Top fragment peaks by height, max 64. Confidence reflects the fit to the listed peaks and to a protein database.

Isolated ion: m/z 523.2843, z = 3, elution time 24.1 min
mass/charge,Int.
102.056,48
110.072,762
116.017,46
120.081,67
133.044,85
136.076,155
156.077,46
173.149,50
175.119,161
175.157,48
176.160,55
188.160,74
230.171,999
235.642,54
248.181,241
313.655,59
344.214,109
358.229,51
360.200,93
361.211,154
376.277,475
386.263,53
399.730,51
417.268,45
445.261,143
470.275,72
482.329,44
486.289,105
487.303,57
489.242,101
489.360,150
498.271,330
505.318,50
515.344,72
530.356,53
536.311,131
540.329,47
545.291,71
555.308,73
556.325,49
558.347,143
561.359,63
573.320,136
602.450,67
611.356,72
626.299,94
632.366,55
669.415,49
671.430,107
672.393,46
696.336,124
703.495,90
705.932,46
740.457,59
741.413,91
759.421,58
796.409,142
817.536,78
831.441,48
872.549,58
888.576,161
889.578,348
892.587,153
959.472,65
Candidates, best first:
1. [+229.1629]-AGQSVSLC[+57.0215]C[+57.0215]K[+229.1629] - 99%
Molecular formula: C59[13C]8H116N16[15N]2O20S2
Monoisotopic mass: 1566.8264 Da
Bond coverage: 8 of 9
Protein: Cartilage intermediate layer protein 1 (CILP, O75339)
Residues: 322-331
Species: Homo sapiens
Residues whose order the peaks leave open: A1-G2
Matched peaks:
mz,ion
376.277,y1
536.311,y2
696.336,y3
498.271,y6++
358.229,b2
486.289,b3
573.320,b4
672.393,b5
759.421,b6
555.308,b4-H2O
741.413,b6-H2O
133.044,immonium C(cam)
230.171,cleaved tag
Likely interfering peptide: [+229.1629]-MHLYGLHEGQR, 3+, precursor 523.95. Ions: y1 175.119, y3 360.200, y4 489.242, b3 611.356, y5 626.299, y7 796.409, b5 831.441, y8 959.472

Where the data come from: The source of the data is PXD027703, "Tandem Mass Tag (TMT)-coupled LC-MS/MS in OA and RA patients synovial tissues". The material is from Homo sapiens. Sample details: run type: fraction series; material: synovial tissue; mixed groups: rheumatoid arthritis pools and osteoarthritis pools; extract: high pH reversed-phase peptide fraction. The sample was digested using trypsin. Instrument used: Q Exactive. Fragmentation used: HCD.